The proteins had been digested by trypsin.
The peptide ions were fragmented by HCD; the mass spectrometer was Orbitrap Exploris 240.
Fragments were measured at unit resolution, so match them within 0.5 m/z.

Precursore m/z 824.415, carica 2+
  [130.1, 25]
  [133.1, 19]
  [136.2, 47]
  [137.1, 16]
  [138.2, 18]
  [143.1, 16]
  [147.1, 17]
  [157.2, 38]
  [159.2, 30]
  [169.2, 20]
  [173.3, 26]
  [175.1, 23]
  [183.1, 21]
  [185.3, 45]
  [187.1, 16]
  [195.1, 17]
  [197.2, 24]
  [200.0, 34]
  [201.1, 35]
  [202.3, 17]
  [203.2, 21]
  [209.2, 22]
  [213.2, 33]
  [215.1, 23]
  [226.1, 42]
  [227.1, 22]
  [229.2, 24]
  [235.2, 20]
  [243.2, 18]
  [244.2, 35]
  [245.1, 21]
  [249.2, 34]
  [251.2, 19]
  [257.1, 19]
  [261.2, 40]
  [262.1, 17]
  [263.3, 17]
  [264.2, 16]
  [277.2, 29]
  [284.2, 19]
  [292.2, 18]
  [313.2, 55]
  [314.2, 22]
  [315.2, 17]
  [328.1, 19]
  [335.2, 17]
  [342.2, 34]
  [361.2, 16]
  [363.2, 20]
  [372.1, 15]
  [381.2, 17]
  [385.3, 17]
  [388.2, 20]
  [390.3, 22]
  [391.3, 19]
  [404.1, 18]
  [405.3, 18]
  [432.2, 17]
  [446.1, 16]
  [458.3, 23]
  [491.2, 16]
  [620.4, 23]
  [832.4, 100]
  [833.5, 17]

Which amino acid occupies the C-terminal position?
Residue: lysine (K).

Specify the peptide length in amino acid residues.
Peptide length = 14 residues.

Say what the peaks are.
832.4  y7
313.2  b3
136.2  Y immonium
185.3  b2
261.2  y2
157.2  a2
244.2  y2-NH3
458.3  b4-H2O
620.4  y5
390.3  y3
243.2  y2-H2O
147.1  y1
833.5  y7 13C

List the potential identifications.
LAQYLNIPDETENK
Match confidence: very high